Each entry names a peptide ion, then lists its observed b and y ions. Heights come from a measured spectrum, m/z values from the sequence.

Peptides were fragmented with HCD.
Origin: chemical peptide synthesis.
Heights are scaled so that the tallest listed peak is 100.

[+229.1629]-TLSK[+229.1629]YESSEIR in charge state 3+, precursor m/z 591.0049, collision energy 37
175.119	45	y1
288.203	95	y2
331.218	12	b1
417.246	2	y3
444.302	8	b2
444.800	13	b4++
504.278	2	y4
526.331	10	b5++
531.334	3	b3
590.853	29	b6++
620.840	5	y8++
634.369	16	b7++
664.356	14	y9++
677.885	25	b8++
720.352	6	y6
720.898	16	y10++
742.406	100	b9++
798.948	24	b10++
883.416	7	y7
1440.790	3	y10

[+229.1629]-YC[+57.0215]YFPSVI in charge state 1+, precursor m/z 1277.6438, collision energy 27
393.234	7	b1
415.255	5	y4
553.264	17	b2
562.324	4	y5
716.328	32	b3
863.396	100	b4
960.449	3	b5
1047.481	9	b6
1146.549	23	b7

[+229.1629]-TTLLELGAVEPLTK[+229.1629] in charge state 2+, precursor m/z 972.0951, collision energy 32
331.218	20	b1
376.276	35	y1
432.266	25	b2
477.323	28	y2
545.350	45	b3
590.407	3	y3
658.434	39	b4
687.460	100	y4
787.476	62	b5
816.503	28	y5
900.560	31	b6
915.571	16	y6
957.582	17	b7
986.608	10	y7
1028.619	20	b8
1043.630	29	y8
1127.687	14	b9
1156.714	12	y9
1256.730	14	b10
1285.756	7	y10
1398.841	4	y11

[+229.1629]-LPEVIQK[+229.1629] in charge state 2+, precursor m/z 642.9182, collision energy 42
343.254	100	b1
376.276	66	y1
504.334	53	y2
569.350	30	b3
617.418	35	y3
668.418	19	b4
716.487	20	y4
781.502	10	b5
845.529	8	y5
909.561	5	b6
942.582	68	y6

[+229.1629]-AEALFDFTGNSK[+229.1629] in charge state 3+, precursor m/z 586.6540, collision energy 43
301.207	17	b1
376.276	28	y1
430.250	100	b2
463.308	17	y2
501.287	70	b3
577.351	7	y3
614.371	36	b4
634.372	16	y4
735.420	6	y5
761.440	6	b5
876.466	34	b6